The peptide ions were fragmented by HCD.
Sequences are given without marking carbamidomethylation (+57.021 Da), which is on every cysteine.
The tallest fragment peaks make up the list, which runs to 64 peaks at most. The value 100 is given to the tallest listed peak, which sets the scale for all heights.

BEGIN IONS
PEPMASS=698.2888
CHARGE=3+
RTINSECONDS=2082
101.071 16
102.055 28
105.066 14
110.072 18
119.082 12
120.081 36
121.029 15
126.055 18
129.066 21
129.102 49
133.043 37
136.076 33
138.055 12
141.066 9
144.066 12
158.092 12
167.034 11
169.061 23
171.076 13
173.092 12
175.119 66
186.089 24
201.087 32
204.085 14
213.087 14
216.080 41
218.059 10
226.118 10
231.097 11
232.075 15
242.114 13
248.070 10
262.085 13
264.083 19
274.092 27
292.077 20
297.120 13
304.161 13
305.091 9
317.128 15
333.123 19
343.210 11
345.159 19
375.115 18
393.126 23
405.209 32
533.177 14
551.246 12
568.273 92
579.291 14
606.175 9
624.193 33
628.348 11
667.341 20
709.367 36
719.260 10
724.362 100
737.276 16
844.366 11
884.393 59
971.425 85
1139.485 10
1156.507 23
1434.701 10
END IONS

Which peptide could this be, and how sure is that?
CMTCALAEGQSCGVYTER (prob. 99%)

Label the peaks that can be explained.
175.119 → y1
304.161 → y2
405.209 → y3
568.273 → y4
667.341 → y5
724.362 → y6
884.393 → y7
971.425 → y8
1156.507 → y10
292.077 → b2
393.126 → b3
624.193 → b5
737.276 → b6
158.092 → y1-NH3
551.246 → y4-NH3
1139.485 → y10-NH3
375.115 → b3-H2O
133.043 → a1
264.083 → a2
173.092 → int AE-CO
186.089 → int GQ
201.087 → int AE
213.087 → int TE-H2O
218.059 → int CG
231.097 → int TE
232.075 → int CA
248.070 → int SC
262.085 → int TC
305.091 → int SCG
317.128 → int CGV
333.123 → int TCA
345.159 → int CAL
101.071 → imm Q
102.055 → imm E
136.076 → imm Y